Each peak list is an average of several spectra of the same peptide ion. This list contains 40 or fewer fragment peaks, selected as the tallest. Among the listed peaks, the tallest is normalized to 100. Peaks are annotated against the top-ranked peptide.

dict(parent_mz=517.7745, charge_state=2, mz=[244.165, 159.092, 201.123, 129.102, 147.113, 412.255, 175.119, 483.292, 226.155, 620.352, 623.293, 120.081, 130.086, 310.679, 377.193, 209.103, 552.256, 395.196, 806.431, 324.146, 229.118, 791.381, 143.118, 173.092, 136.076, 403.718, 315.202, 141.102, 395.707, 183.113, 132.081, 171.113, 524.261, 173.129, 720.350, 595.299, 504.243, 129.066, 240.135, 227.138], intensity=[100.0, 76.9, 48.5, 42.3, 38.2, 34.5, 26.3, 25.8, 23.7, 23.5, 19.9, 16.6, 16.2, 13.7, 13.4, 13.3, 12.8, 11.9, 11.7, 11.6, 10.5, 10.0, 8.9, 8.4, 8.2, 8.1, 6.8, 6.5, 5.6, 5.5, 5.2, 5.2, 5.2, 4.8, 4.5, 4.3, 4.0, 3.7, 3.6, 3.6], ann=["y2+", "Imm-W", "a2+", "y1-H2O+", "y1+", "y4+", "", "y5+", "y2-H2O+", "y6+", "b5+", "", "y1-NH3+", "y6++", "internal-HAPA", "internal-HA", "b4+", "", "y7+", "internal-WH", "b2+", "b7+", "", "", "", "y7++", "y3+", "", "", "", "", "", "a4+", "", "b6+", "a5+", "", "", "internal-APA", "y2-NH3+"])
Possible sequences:
1) DLWHAPAPK (very high)
Elemental formula: C49H71N13O12
Explained intensity: 83%

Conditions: The sample was prepared from Escherichia coli. Peptides were fragmented with HCD.